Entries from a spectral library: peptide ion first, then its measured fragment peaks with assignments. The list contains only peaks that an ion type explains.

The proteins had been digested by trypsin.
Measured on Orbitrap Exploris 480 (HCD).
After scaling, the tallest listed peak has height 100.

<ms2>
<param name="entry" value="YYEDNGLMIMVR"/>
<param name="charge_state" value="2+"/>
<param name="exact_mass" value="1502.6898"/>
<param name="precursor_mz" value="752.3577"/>
<mz>136.076 175.120 265.120 274.190 293.116 299.141 327.136 405.230 408.145 456.178 518.315 649.356 725.242 762.443 819.465 933.507 1031.516 1048.533 1159.565 1160.558 1177.578 1340.643 1341.643</mz>
<intensity>100.00 13.48 5.42 5.11 6.07 85.69 23.01 21.08 5.22 4.61 16.03 31.18 2.99 9.02 22.03 24.18 4.20 32.81 5.94 10.49 54.15 7.27 7.58</intensity>
<ann>"imm. Y" "y1" "internal YE-CO" "y2" "internal YE" "a2" "b2" "y3" "internal YED" "b3" "y4" "y5" "b6-NH3" "y6" "y7" "y8" "y9-NH3" "y9" "y10-H2O" "y10-NH3" "y10" "y11" "y11 M+1"</ann>
</ms2>
P(correct): 0.99

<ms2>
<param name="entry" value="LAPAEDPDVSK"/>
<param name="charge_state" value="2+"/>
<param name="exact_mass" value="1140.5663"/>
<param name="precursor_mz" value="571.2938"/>
<mz>129.103 130.087 141.103 147.114 157.134 169.098 185.129 213.088 216.136 234.146 298.142 312.158 333.215 399.190 413.168 448.244 470.226 479.232 514.749 545.295 625.251 660.323 789.366 860.405 957.458 1028.495</mz>
<intensity>5.63 1.68 13.39 4.74 12.24 16.52 6.71 1.52 1.50 7.85 4.51 2.06 5.99 1.54 16.65 1.51 3.32 100.00 4.21 31.76 7.56 7.18 23.75 28.25 18.46 1.46</intensity>
<ann>"y1-H2O" "y1-NH3" "internal AP-CO" "y1" "a2" "internal AP" "b2" "internal DP" "y2-H2O" "y2" "internal PAE" "internal PDV" "y3" "internal PDVS" "internal PAED" "y4" "y9-H2O++" "y9++" "y10++" "y5" "internal PAEDPD" "y6" "y7" "y8" "y9" "y10"</ann>
</ms2>
P(correct): 0.99

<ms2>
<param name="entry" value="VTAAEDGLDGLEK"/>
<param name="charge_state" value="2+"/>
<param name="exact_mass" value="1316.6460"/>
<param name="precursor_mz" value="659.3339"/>
<mz>129.103 130.087 147.114 173.129 183.114 201.125 254.151 446.265 731.398 846.423 975.470 1046.513 1117.542</mz>
<intensity>100.00 18.45 31.29 42.11 36.41 34.27 33.82 20.38 27.04 36.71 35.34 31.96 56.71</intensity>
<ann>"y1-H2O" "y1-NH3" "y1" "a2" "b2-H2O" "b2" "b3-H2O" "y4" "y7" "y8" "y9" "y10" "y11"</ann>
</ms2>
P(correct): 0.99